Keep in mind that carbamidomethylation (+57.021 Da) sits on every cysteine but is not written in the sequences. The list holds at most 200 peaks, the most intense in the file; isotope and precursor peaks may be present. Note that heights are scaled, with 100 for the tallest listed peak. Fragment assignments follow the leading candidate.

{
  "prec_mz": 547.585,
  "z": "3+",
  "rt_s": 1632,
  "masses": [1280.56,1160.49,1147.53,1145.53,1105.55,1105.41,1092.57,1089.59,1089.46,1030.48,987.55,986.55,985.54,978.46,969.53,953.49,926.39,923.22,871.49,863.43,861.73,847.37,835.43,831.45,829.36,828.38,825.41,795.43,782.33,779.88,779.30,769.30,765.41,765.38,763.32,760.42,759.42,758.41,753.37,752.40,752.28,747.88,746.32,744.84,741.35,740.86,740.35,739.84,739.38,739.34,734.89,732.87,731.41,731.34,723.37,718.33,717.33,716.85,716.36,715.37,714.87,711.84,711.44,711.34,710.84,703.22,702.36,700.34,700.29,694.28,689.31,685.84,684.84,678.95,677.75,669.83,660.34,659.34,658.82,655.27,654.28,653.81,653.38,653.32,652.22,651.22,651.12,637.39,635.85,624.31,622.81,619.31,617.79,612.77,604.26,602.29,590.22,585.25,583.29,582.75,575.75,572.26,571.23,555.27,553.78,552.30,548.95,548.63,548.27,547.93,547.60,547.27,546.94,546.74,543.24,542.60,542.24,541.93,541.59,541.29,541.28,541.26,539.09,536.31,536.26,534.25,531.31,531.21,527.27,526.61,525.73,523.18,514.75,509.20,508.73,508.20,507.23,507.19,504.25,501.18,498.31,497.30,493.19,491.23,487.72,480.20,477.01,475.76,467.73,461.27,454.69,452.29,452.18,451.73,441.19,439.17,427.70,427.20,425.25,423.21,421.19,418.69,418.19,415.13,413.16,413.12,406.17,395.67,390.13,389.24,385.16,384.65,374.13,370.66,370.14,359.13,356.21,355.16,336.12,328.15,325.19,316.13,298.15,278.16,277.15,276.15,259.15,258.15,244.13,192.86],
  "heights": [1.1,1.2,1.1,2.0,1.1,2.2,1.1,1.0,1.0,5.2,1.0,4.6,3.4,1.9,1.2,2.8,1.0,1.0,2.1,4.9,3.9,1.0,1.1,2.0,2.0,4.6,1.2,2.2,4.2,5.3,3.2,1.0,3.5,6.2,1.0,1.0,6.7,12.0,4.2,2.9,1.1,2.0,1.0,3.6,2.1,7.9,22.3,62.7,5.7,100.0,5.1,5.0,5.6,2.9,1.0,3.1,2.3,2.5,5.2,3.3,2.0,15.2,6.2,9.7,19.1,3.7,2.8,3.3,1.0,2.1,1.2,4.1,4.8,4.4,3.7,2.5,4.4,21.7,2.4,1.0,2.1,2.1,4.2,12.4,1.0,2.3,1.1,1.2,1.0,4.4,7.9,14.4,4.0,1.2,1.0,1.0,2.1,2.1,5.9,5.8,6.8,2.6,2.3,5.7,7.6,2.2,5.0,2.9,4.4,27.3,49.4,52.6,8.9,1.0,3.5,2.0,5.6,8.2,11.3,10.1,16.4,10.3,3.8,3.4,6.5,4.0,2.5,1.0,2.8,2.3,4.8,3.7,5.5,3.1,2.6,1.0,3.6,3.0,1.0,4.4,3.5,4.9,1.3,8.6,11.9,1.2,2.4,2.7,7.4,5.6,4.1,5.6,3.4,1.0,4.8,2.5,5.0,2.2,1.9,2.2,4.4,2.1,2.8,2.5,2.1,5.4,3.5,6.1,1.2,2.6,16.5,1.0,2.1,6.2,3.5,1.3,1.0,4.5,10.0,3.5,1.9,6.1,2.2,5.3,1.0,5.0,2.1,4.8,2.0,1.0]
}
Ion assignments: 276.15 [y2], 389.24 [y3], 552.30 [y4], 715.37 [y5], 1105.55 [y8], 653.32 [y10++], 710.84 [y11++], 739.34 [y12++], 336.12 [b3], 651.22 [b6], 926.39 [b8], 1089.46 [b9], 258.15 [y2-H2O], 423.21 [y6-NH3++], 454.69 [b8-H2O++], 541.59 [p-H2O+++], 541.93 [p-H2O+++ M+1], 652.22 [b6 M+1], 711.34 [y11++ M+1], 711.84 [y11++ M+2], 739.84 [y12++ M+1], 740.35 [y12++ M+2]
Best hit: YGDAEDKFYYIEK
Chance of being right: 99%
Chemical formula: C77H105N15O25
Matched intensity: 29%
Bonds covered: 9 of 12
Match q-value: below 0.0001
Neutral mass: 1639.733 Da
Order not shown by the fragments: A4-E5, K7-F8, E12-K13

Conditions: The biological source of the sample is Flavobacterium sp. F52. Recorded for this sample: strain: DSM2064 (UW101); material: whole cells; medium: minimal A medium with xyloglucan. The protease here was trypsin. Spectra were acquired on Orbitrap Fusion.